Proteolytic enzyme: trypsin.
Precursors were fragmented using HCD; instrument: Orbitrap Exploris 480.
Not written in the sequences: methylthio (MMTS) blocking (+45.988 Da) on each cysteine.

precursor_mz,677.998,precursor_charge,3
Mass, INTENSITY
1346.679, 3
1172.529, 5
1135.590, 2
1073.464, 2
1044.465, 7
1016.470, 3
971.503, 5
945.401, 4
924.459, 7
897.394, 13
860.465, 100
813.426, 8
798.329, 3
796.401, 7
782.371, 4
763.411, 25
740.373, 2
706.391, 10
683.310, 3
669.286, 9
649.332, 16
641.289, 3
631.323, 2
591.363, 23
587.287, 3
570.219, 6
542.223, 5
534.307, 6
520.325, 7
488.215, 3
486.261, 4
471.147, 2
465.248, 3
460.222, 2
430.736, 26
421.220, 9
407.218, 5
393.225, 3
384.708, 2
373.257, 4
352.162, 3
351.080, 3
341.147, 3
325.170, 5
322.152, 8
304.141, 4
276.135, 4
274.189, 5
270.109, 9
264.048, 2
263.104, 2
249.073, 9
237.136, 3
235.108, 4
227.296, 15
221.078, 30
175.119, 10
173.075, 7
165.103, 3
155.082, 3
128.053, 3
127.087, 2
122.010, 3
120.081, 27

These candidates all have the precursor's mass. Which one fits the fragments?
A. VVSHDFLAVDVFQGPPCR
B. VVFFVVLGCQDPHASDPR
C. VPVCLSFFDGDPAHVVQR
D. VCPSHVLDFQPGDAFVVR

Option D. Counting the matched b and y ions gives 1 for A, 1 for B, 1 for C and 17 for D.

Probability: 0.99
Assigned peaks:
y(1)	175.119
y(2)	274.189
y(3)	373.257
y(4)	520.325
y(5)	591.363
y(6)	706.391
y(7)	763.411
y(8)	860.465
y(8)²⁺	430.736
y(10)	1135.590
b(2)	249.073
b(5)	570.219
b(6)	669.286
b(7)	782.371
b(8)	897.394
b(9)	1044.465
b(10)	1172.529
y(9)-NH3	971.503
y(12)-NH3	1346.679
a(2)	221.078
a(5)	542.223
a(6)	641.289
a(9)	1016.470
int PG-CO	127.087
int PG	155.082
int DF-CO	235.108
int HV	237.136
int DF	263.104
int PGD	270.109
int FQ	276.135
int PSH-H2O	304.141
int PSH	322.152
int PGDA	341.147
int PSHV	421.220
int HVLD	465.248
int CPSH	471.147
int DFQP	488.215
int PSHVL	534.307
int PGDAFV	587.287
int PSHVLD	649.332
immonium F	120.081